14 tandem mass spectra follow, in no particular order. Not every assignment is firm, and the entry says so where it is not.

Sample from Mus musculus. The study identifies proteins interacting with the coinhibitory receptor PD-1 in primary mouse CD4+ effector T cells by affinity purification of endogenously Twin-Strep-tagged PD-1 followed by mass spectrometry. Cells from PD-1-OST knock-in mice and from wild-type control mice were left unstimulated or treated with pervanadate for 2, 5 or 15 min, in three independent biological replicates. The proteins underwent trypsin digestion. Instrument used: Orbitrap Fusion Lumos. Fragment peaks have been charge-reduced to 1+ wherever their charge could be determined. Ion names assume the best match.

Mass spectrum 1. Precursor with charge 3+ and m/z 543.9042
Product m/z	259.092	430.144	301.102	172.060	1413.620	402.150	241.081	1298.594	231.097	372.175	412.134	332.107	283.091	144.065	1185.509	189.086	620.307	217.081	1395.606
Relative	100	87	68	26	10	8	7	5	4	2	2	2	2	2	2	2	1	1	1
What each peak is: y4 = 620.307, y9 = 1185.509, y10 +I = 1298.594, y11 +D = 1413.620, b2 +DT = 217.081, b3 +D = 332.107, y11-H2O = 1395.606, a2 = 189.086
Putative peptide: DTDIVDEAIYYFK + a calcium ion in place of two protons (+37.947 Da) (site open) [about even]

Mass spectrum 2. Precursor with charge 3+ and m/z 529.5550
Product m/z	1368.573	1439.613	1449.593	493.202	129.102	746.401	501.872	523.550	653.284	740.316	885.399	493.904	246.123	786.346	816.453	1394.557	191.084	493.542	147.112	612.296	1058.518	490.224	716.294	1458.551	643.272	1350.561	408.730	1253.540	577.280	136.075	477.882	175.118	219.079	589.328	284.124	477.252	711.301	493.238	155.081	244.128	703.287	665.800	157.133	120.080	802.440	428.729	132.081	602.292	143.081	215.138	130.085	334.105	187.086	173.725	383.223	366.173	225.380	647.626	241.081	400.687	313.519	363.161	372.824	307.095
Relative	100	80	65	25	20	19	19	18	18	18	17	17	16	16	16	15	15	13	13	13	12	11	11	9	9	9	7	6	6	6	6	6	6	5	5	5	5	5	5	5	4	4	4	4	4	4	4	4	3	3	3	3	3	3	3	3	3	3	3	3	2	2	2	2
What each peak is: nothing assigned
Putative peptide: not identified

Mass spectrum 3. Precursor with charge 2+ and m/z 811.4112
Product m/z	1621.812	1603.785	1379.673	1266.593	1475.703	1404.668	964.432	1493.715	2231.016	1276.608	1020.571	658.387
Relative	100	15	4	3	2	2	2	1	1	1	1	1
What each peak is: y6 = 658.387, y11 = 1266.593, y12 +L = 1379.673, b8 = 964.432, b11 +ALQ = 1276.608, b12 +Q = 1404.668, b13 +A = 1475.703, p = 1621.812
Putative peptide: NKLNDLEDALQQAK with a sodium ion in place of a proton (+21.982 Da); the site is not settled [about even]

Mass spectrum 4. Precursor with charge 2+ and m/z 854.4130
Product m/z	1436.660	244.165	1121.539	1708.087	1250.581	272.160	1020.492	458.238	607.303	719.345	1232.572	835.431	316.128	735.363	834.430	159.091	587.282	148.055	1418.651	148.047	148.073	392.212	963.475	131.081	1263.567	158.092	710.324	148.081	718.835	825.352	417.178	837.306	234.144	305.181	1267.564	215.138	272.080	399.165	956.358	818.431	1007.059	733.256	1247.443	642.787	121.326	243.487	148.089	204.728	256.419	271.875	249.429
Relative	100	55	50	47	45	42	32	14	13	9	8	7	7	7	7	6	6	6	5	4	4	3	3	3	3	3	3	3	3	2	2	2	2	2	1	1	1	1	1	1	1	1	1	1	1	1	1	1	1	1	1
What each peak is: y2 +SK = 234.144, y3 +A = 305.181, y4 +S = 392.212, y6 +SQ = 607.303, y7 +Q = 735.363, y8 +V = 834.430, y9 +E = 963.475, y10 +G = 1020.492, y11 +T = 1121.539, y12 +E = 1250.581, y13 +W = 1436.660, y13^2 = 718.835, b2 +(cam)-TL = 272.160, b3 +W = 458.238, b4 +E = 587.282, y12-H2O = 1232.572, y13-H2O = 1418.651, y13-NH3^2 = 710.324, a1 = 131.081, a2 = 244.165, internal WE = 316.128, internal WET-H2O = 399.165, internal WET = 417.178, immonium W = 159.091
Putative peptide: (cam)-TLWETGEVQSQSASK [about even]

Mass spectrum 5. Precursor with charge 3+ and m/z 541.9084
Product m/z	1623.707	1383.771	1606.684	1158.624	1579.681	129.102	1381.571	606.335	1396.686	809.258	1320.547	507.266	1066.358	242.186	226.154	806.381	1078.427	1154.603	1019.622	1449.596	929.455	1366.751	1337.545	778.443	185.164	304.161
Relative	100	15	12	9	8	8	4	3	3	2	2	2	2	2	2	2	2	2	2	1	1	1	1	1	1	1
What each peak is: y2 +ER = 304.161, y11 = 1381.571, b9 = 1078.427, b11 +LE = 1320.547, b12 +E = 1449.596, p = 1623.707
Putative peptide: NKHEAMITDLEER with a calcium ion in place of two protons (+37.947 Da); the site is not settled [about even]

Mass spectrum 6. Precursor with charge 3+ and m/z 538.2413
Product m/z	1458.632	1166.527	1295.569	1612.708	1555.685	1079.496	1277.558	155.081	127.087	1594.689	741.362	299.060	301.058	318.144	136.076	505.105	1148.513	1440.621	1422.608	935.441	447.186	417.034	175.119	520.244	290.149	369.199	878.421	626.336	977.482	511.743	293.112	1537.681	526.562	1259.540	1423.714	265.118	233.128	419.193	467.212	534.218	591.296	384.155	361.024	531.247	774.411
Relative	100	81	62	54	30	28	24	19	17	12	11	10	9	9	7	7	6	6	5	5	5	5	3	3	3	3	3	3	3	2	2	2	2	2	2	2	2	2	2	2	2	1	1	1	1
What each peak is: y1 +R = 175.119, y3 +GH = 369.199, y6 +SGL = 626.336, y7 +S(fo) = 741.362, y8 +H = 878.421, y9 +G = 935.441, y10^2 +S = 511.743, y11 +G = 1079.496, y12 +S = 1166.527, y13 +E = 1295.569, y14 +Y = 1458.632, y15 +P = 1555.685, b2 +GP = 155.081, b3 +Y = 318.144, b4 +E = 447.186, b5 +S = 534.218, y11-H2O^2 = 531.247, y12-H2O = 1148.513, y13-H2O = 1277.558, y14-H2O = 1440.621, y15-H2O = 1537.681, a2 = 127.087, a3 = 290.149, a4 = 419.193, p = 1612.708, internal YE-CO = 265.118, internal YE = 293.112, immonium Y = 136.076
Putative peptide: GPYESGSGHS(fo)SGLGHR [highly likely]
Formula: C66H97N23O25; Explained intensity: 88%

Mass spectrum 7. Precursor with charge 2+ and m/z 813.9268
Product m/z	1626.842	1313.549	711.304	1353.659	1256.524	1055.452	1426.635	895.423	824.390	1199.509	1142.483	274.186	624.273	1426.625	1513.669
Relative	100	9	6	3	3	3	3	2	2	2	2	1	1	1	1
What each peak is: nothing assigned
Putative peptide: no reliable match

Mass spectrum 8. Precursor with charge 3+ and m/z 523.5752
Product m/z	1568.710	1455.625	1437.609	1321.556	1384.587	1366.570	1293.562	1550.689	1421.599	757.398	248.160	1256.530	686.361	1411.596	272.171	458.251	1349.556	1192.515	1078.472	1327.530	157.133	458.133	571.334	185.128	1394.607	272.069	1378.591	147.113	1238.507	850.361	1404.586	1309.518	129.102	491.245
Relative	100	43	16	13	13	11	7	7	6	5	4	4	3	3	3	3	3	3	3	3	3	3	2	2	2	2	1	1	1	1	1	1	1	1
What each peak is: y1 +K = 147.113, y2 +T = 248.160, y4 +NE = 491.245, y10 = 1256.530, y11 +Q = 1384.587, y12 +A = 1455.625, b2 +IA = 185.128, b7 = 850.361, b9 +LD = 1078.472, b10 +N = 1192.515, b11 +E = 1321.556, y1-H2O = 129.102, y11-H2O = 1366.570, y12-H2O = 1437.609, b12-H2O = 1404.586, a2 = 157.133, a11 = 1293.562, p = 1568.710
Putative peptide: IAQLEEQLDNETK plus a calcium ion in place of two protons (+37.947 Da), site not determined [highly likely]

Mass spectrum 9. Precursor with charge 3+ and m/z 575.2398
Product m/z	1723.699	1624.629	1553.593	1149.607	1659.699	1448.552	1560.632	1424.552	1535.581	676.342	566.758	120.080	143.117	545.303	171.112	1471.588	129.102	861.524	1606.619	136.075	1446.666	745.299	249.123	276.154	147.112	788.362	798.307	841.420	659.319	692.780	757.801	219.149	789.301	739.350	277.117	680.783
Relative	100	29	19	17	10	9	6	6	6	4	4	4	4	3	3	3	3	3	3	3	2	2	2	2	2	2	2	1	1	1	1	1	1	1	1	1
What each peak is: y1 +K = 147.112, y2 +E = 276.154, y11 = 1424.552, y12 +E = 1553.593, y13 +A = 1624.629, b2 +VA = 171.112, b12 = 1448.552, y1-H2O = 129.102, y12-H2O = 1535.581, y13-CH4SO = 1560.632, y13-H2O = 1606.619, a2 = 143.117, p = 1723.699, immonium F = 120.080
Putative peptide: VAEFTTNLM(ox)EEEEK with a calcium ion in place of two protons (+37.947 Da); the site is not settled [about even]

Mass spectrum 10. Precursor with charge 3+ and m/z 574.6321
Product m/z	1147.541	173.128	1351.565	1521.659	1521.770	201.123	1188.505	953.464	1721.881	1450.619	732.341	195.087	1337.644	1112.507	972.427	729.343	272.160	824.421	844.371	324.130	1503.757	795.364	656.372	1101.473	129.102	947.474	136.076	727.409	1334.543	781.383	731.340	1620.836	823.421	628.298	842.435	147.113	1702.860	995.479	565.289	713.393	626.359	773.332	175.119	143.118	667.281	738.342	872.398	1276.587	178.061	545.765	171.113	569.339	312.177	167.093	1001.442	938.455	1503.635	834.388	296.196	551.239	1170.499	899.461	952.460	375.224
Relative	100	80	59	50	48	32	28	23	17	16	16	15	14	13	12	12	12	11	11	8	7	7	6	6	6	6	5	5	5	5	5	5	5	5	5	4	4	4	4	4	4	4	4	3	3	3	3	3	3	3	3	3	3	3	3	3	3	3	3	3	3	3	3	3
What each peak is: y1 +K = 147.113, y5 = 569.339, y6 +S = 656.372, y7 +A = 727.409, y8 +D = 842.435, y12 = 1337.644, y14 +AI = 1521.770, y15 +V = 1620.836, b2 +TV = 201.123, b3 +A = 272.160, b7 = 781.383, b9 +VD = 995.479, y1-H2O = 129.102, y8-H2O = 824.421, y14-H2O = 1503.757, a2 = 173.128, p = 1721.881
Putative peptide: TVAIH(cam)SDVDASSVHVK [about even]; else TVAIHSD(cam)VDASSVHVK [less likely]
Localization is not certain.

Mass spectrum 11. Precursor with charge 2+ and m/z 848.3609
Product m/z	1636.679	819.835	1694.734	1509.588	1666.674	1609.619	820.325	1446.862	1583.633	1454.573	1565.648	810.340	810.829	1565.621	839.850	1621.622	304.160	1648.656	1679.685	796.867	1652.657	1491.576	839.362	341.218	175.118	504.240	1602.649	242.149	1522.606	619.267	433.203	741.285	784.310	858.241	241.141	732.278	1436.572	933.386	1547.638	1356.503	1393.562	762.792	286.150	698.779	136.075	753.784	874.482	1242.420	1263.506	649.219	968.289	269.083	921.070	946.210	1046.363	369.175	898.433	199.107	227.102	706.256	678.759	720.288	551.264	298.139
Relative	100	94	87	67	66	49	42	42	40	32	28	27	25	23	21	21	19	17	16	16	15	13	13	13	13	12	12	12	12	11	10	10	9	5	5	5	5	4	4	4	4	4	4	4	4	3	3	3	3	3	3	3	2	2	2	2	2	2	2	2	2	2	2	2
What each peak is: y1 +R = 175.118, y2 +E = 304.160, y3 +E = 433.203, y4 +A = 504.240, y5 +D = 619.267, y7 +AD(fe) = 858.241, y10 +QQQ = 1242.420, y12 +VL = 1454.573, b2 +IQ = 242.149, b3 +V = 341.218, b11 = 1263.506, y2-H2O = 286.150, y8-H2O = 968.289, y12-H2O = 1436.572, p-H2O^2 = 839.362, p-NH3^2 = 839.850
Putative peptide: IQVLQQQADDAEER + an iron(III) ion in place of three protons (+52.911 Da) (site open) [highly likely]

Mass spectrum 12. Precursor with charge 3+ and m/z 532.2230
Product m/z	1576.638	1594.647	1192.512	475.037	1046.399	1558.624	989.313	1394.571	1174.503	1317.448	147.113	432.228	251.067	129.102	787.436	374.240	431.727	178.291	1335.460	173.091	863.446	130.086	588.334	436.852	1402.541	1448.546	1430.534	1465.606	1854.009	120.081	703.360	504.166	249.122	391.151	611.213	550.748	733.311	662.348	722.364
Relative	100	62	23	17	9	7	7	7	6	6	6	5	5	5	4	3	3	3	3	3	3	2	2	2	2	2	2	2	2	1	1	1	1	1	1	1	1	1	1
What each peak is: y1 +K = 147.113, y4 +GGL = 374.240, y6 +VD = 588.334, y7 +D = 703.360, y11 = 1192.512, y13 +SD = 1394.571, y14 +A = 1465.606, y14^2 = 733.311, b13 = 1335.460, b14 +L = 1448.546, y1-H2O = 129.102, y1-NH3 = 130.086, y11-H2O = 1174.503, b9-H2O = 989.313, b13-H2O = 1317.448, b14-H2O = 1430.534, a2 = 173.091, p = 1594.647
Putative peptide: EASDPQPEDVDGGLK with a calcium ion in place of two protons (+37.947 Da) (unlocalised) [highly likely]

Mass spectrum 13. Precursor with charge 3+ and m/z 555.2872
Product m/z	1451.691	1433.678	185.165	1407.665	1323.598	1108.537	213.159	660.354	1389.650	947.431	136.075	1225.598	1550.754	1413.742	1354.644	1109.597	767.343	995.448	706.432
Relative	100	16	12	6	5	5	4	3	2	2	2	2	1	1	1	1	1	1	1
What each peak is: y6 = 660.354, y11 = 1225.598, y12 +E = 1354.644, y13 +P = 1451.691, y14 +V = 1550.754, b2 +LV = 213.159, y13-H2O = 1433.678, a2 = 185.165
Putative peptide: LVPELDTVVPLESSK and a calcium ion in place of two protons (+37.947 Da), position not fixed by the fragments [about even]

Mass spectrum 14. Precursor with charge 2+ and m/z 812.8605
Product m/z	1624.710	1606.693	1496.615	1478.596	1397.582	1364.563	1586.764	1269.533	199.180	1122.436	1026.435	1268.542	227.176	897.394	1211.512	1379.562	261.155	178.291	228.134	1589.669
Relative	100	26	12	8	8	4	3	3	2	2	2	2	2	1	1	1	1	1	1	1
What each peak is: y2 +NK = 261.155, y12 = 1397.582, b2 +VQ = 228.134, b10 = 1122.436, b12 +LE = 1364.563, b13 +N = 1478.596, y12-H2O = 1379.562, p = 1624.710
Putative peptide: VQALEEANNDLENK with a calcium ion in place of two protons (+37.947 Da) (unlocalised) [about even]